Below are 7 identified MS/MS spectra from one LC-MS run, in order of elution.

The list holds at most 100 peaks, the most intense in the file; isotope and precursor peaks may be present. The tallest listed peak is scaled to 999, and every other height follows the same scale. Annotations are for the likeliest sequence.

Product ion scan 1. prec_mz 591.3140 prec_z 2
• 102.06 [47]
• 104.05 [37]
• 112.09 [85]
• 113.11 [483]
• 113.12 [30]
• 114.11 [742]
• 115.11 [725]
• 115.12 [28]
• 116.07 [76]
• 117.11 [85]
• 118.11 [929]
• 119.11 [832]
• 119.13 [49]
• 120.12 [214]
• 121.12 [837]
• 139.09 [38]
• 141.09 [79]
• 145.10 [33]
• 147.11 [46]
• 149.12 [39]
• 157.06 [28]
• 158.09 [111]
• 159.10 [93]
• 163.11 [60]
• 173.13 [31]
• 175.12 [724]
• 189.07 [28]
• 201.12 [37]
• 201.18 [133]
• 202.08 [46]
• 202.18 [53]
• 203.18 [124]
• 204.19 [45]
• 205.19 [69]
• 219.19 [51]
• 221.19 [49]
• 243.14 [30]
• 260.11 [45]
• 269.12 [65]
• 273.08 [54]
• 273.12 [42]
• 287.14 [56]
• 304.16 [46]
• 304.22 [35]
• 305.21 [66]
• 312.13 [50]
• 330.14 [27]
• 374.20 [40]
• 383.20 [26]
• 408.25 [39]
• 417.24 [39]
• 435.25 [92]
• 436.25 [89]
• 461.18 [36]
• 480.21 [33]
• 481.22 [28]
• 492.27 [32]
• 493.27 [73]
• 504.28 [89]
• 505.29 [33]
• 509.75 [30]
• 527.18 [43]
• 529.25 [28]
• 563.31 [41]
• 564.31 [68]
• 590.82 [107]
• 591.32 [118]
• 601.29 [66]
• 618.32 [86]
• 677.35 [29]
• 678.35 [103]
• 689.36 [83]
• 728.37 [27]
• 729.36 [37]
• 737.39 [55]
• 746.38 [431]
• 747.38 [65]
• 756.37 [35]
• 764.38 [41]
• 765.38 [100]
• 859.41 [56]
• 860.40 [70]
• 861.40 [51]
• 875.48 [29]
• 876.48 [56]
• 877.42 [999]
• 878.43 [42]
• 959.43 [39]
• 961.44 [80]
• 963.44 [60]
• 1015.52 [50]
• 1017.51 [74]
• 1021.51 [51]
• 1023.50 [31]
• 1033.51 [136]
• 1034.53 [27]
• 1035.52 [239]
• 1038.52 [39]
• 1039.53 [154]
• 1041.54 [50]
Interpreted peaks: 175.12 [y1], 304.16 [y2], 417.24 [y3], 504.28 [y4], 618.32 [y5], 689.36 [y6], 746.38 [y7], 493.27 [b2], 564.31 [b3], 678.35 [b4], 765.38 [b5], 158.09 [y1-NH3], 287.14 [y2-NH3], 601.29 [y5-NH3], 728.37 [y7-H2O], 729.36 [y7-NH3], 408.25 [a1], 591.32 [p²⁺], 273.12 [internal ANS], 330.14 [internal GANS], 102.06 [immonium E], 104.05 [immonium M], 112.09 [immonium R-NH3], 113.11 [tag reporter], 113.12 [tag reporter], 114.11 [tag reporter], 115.11 [tag reporter], 115.12 [tag reporter], 117.11 [tag reporter], 118.11 [tag reporter], 119.11 [tag reporter], 120.12 [tag reporter], 121.12 [tag reporter], 747.38 [y7 iso1]
Possible sequences:
1. (+304.21)-MGANSLER (confidence 0.99)

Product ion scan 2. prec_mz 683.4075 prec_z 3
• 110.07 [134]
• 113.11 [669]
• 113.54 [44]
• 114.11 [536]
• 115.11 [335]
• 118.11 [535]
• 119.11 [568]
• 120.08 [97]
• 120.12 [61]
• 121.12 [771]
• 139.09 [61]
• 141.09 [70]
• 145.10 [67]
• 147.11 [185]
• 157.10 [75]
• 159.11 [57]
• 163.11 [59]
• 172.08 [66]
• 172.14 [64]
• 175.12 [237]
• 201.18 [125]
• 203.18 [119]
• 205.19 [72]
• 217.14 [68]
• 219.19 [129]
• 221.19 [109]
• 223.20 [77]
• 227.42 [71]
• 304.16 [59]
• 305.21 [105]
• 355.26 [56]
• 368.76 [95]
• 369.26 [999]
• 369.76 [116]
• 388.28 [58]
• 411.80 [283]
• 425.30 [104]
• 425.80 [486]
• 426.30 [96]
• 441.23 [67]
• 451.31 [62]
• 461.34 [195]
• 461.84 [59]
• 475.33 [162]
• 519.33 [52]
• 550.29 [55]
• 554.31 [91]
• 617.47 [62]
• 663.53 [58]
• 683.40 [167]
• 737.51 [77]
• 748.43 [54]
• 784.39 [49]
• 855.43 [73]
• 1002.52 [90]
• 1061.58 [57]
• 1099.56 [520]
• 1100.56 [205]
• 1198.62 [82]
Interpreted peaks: 175.12 [y1], 304.16 [y2], 441.23 [y3], 554.31 [y4], 784.39 [y6], 855.43 [y7], 1002.52 [y8], 1099.56 [y9], 550.29 [y9²⁺], 1198.62 [y10], 737.51 [b1], 369.26 [b1²⁺], 425.80 [b2²⁺], 475.33 [b3²⁺], 110.07 [immonium H], 113.11 [tag reporter], 114.11 [tag reporter], 115.11 [tag reporter], 118.11 [tag reporter], 119.11 [tag reporter], 120.12 [tag reporter], 121.12 [tag reporter], 369.76 [b1²⁺ iso1], 426.30 [b2²⁺ iso1], 1100.56 [y9 iso1]
Possible sequences:
1. (+304.21)-K(+304.21)LVPFATELHER (confidence 0.99)

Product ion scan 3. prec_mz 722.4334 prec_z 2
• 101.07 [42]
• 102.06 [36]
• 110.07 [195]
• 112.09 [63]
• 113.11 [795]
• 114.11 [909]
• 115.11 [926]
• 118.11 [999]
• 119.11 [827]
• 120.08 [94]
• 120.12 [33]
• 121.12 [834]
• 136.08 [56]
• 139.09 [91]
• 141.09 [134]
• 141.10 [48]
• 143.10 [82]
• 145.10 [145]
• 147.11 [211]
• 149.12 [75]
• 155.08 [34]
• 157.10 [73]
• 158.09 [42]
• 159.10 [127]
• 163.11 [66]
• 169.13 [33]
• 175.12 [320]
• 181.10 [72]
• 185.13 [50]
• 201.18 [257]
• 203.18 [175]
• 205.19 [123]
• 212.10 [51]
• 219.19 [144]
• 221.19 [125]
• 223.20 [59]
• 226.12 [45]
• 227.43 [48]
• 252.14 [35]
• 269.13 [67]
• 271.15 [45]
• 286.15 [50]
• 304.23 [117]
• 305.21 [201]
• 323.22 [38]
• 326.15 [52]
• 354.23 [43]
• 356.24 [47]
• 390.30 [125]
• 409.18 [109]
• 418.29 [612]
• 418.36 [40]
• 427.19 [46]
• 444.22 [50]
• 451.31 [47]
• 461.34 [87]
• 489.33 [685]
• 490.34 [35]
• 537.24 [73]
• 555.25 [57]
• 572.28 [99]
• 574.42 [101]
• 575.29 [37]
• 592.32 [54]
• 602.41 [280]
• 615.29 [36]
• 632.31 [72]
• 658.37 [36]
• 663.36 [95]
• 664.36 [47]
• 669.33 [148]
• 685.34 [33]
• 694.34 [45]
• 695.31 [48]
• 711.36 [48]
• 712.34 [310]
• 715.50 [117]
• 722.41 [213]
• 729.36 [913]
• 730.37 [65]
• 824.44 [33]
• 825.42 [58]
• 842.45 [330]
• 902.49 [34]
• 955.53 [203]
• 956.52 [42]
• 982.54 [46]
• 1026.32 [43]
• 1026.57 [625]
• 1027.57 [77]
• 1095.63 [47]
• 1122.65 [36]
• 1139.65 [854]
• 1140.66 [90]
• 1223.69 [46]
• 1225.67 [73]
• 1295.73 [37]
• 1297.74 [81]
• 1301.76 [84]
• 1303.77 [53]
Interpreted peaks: 175.12 [y1], 575.29 [y6], 632.31 [y7], 729.36 [y8], 842.45 [y9], 955.53 [y10], 1026.57 [y11], 418.29 [b1], 489.33 [b2], 602.41 [b3], 715.50 [b4], 158.09 [y1-NH3], 286.15 [y2-NH3], 444.22 [y4-NH3], 615.29 [y7-NH3], 711.36 [y8-H2O], 712.34 [y8-NH3], 824.44 [y9-H2O], 825.42 [y9-NH3], 390.30 [a1], 461.34 [a2], 574.42 [a3], 155.08 [internal PG], 185.13 [internal AI], 212.10 [internal PGG], 269.13 [internal PGGG], 326.15 [internal PGGGG], 427.19 [internal PGGGGT], 101.07 [immonium Q], 112.09 [immonium R-NH3], 113.11 [tag reporter], 114.11 [tag reporter], 115.11 [tag reporter], 118.11 [tag reporter], 119.11 [tag reporter], 120.12 [tag reporter], 121.12 [tag reporter], 490.34 [b2 iso1], 730.37 [y8 iso1], 1027.57 [y11 iso1]
Possible sequences:
1. (+304.21)-LAIIPGGGGTQR (confidence 0.99)

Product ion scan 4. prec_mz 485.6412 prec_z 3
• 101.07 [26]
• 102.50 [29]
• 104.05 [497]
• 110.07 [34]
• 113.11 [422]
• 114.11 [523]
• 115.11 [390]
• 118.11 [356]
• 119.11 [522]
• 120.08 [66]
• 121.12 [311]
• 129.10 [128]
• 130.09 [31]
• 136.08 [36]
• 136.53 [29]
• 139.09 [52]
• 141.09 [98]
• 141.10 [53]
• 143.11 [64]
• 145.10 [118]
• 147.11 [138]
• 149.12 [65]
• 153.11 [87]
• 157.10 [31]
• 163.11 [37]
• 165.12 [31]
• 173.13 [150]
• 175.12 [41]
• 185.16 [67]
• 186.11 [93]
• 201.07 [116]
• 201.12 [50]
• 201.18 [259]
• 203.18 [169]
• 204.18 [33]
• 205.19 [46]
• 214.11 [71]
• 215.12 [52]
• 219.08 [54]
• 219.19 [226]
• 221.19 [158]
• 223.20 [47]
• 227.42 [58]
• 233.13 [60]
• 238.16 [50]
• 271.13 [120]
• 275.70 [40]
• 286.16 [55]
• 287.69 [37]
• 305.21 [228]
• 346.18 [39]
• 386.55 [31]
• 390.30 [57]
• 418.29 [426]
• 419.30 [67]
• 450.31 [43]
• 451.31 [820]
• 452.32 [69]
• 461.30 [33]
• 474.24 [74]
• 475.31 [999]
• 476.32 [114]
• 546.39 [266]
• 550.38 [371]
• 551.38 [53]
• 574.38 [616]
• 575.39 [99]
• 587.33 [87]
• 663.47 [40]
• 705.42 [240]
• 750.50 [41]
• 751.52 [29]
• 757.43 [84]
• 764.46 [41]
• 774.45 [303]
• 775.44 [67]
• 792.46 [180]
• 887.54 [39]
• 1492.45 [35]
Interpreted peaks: 451.31 [y1], 550.38 [y2], 275.70 [y2²⁺], 663.47 [y3], 750.50 [y4], 418.29 [b1], 475.31 [b2], 574.38 [b3], 705.42 [b4], 792.46 [b5], 774.45 [b5-H2O], 887.54 [b6-H2O], 390.30 [a1], 546.39 [a3], 764.46 [a5], 129.10 [internal GV-CO], 157.10 [internal GV], 173.13 [internal SL-CO], 201.07 [internal MS-H2O], 201.12 [internal SL], 219.08 [internal MS], 104.05 [immonium M], 305.21 [intact tag], 113.11 [tag reporter], 114.11 [tag reporter], 115.11 [tag reporter], 118.11 [tag reporter], 119.11 [tag reporter], 121.12 [tag reporter], 419.30 [b1 iso1], 452.32 [y1 iso1], 476.32 [b2 iso1], 551.38 [y2 iso1], 575.39 [b3 iso1]
Possible sequences:
1. (+304.21)-IGVMSLVK(+304.21) (confidence 0.99)

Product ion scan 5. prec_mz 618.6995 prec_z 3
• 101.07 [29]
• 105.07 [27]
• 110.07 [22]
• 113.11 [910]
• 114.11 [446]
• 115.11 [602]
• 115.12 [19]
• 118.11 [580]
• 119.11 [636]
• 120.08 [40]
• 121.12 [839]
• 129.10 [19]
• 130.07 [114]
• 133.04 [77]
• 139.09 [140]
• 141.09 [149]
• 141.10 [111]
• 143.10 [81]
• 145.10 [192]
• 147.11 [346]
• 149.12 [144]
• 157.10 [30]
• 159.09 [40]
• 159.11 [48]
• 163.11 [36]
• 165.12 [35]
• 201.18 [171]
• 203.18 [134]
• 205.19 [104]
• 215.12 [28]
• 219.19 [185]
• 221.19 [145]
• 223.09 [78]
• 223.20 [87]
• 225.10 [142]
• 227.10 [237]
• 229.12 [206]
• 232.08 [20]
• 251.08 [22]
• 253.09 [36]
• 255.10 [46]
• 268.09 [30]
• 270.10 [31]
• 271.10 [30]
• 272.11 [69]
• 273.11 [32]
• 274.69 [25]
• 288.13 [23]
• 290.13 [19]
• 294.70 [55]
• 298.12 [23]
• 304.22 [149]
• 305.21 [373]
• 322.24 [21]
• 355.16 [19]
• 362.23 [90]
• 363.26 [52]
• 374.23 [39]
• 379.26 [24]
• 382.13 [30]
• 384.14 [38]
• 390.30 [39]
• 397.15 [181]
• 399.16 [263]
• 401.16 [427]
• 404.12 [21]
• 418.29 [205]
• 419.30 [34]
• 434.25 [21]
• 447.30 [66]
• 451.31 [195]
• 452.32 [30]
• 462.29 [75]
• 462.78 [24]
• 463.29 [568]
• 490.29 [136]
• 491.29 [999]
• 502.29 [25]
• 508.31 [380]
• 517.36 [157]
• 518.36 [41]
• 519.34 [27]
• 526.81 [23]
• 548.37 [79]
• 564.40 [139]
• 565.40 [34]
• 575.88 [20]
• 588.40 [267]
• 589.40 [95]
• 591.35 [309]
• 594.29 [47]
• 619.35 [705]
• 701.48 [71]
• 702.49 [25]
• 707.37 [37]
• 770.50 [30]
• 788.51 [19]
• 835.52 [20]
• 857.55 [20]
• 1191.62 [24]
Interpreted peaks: 451.31 [y1], 564.40 [y2], 835.52 [y5], 418.29 [b1], 517.36 [b2], 588.40 [b3], 701.48 [b4], 788.51 [b5], 1191.62 [b9], 770.50 [b5-H2O], 390.30 [a1], 133.04 [immonium C(cam)], 305.21 [intact tag], 113.11 [tag reporter], 114.11 [tag reporter], 115.11 [tag reporter], 115.12 [tag reporter], 118.11 [tag reporter], 119.11 [tag reporter], 121.12 [tag reporter], 419.30 [b1 iso1], 452.32 [y1 iso1], 518.36 [b2 iso1], 565.40 [y2 iso1], 589.40 [b3 iso1], 702.49 [b4 iso1]
Possible sequences:
1. (+304.21)-IVAISC(+57.02)AGDVLK(+304.21) (confidence 0.90)

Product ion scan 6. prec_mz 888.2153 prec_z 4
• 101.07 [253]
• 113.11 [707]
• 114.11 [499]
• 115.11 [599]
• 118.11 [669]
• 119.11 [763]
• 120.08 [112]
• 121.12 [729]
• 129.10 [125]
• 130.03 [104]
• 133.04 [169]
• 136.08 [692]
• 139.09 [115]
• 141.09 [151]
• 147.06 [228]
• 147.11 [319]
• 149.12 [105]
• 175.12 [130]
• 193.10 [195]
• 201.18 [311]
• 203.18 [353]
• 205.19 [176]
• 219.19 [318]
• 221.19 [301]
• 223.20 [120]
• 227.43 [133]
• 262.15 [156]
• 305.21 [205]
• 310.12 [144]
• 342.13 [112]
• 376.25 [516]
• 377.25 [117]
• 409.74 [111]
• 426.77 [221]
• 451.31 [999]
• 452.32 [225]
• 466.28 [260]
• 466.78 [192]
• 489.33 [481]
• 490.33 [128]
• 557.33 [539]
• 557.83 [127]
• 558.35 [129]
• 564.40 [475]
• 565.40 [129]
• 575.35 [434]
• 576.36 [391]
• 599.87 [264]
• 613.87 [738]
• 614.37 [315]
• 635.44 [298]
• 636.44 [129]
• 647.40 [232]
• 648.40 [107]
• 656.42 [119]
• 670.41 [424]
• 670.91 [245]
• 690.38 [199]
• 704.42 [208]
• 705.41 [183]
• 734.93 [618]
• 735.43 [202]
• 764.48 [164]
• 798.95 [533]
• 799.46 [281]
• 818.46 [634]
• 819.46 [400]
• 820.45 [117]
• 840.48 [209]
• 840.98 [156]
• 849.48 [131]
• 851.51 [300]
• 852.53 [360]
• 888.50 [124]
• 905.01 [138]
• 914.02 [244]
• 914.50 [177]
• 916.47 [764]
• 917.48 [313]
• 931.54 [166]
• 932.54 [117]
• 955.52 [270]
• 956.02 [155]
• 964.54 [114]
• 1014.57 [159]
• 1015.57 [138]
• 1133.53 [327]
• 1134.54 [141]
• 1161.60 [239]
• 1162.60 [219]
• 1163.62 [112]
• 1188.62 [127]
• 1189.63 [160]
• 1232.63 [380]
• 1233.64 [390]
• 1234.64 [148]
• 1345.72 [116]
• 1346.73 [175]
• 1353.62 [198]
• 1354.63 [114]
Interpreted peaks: 175.12 [y1], 262.15 [y2], 575.35 [y5], 690.38 [y6], 916.47 [y8], 1133.53 [y10], 1353.62 [y12], 852.53 [b2], 426.77 [b2²⁺], 557.33 [b4²⁺], 613.87 [b5²⁺], 670.41 [b6²⁺], 734.93 [b7²⁺], 798.95 [b8²⁺], 849.48 [b9²⁺], 914.02 [b10²⁺], 964.54 [b11²⁺], 840.48 [b9-H2O²⁺], 905.01 [b10-H2O²⁺], 955.52 [b11-H2O²⁺], 342.13 [internal PED], 101.07 [immonium Q], 133.04 [immonium C(cam)], 136.08 [immonium Y], 113.11 [tag reporter], 114.11 [tag reporter], 115.11 [tag reporter], 118.11 [tag reporter], 119.11 [tag reporter], 121.12 [tag reporter], 557.83 [b4²⁺ iso1], 614.37 [b5²⁺ iso1], 670.91 [b6²⁺ iso1], 735.43 [b7²⁺ iso1], 799.46 [b8²⁺ iso1], 840.98 [b9-H2O²⁺ iso1], 917.48 [y8 iso1], 956.02 [b11-H2O²⁺ iso1], 1134.54 [y10 iso1], 1354.63 [y12 iso1]
Possible sequences:
1. (+304.21)-K(+304.21)DFNLLEQTETLGVGYGC(+57.02)PEDSLISR (confidence 0.99)

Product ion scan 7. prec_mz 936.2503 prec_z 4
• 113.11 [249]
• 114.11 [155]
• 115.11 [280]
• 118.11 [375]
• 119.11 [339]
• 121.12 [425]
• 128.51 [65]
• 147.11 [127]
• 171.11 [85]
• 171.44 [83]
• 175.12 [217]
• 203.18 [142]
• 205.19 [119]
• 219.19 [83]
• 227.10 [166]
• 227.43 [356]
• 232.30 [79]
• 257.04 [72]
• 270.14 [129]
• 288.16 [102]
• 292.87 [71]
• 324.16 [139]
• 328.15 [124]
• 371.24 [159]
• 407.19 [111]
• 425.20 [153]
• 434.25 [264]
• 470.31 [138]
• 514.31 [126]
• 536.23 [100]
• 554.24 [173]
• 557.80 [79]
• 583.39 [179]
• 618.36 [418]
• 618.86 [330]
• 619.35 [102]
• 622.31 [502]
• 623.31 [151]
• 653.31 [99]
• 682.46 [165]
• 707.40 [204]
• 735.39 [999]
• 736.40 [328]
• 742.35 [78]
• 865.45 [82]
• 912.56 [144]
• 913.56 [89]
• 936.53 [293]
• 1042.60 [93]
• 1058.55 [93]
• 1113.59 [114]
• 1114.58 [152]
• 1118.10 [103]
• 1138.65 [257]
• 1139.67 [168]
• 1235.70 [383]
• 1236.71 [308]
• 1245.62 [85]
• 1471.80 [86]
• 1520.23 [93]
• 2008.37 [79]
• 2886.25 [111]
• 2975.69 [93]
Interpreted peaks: 175.12 [y1], 371.24 [y3], 470.31 [y4], 583.39 [y5], 682.46 [y6], 912.56 [y8], 1138.65 [y10], 1235.70 [y11], 618.36 [y11²⁺], 434.25 [b1], 622.31 [b3], 735.39 [b4], 1058.55 [b7], 1245.62 [b18-NH3²⁺], 707.40 [a4], 227.10 [internal PE], 324.16 [internal PPE], 328.15 [internal PET], 425.20 [internal PPET], 554.24 [internal PPETE], 653.31 [internal PPETEV], 113.11 [tag reporter], 114.11 [tag reporter], 115.11 [tag reporter], 118.11 [tag reporter], 119.11 [tag reporter], 121.12 [tag reporter], 618.86 [y11²⁺ iso1], 619.35 [y11²⁺ iso2], 623.31 [b3 iso1], 736.40 [b4 iso1], 913.56 [y8 iso1], 1236.71 [y11 iso1]
Possible sequences:
1. (+304.21)-EMGLPPETEAVLDK(+304.21)DMAAPPETEVIVPVR (confidence 0.90)

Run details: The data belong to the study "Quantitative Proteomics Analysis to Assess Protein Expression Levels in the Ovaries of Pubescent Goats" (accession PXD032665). Species of origin: Capra hircus. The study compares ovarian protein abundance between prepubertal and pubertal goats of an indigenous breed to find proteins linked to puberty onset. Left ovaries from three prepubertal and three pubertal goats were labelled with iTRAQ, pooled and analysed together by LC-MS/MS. Sample details: strain: Anhui white goat; material: ovary; itraq mix: prepubertal and pubertal ovaries. Proteolytic enzyme: trypsin. Recorded on Q Exactive HF.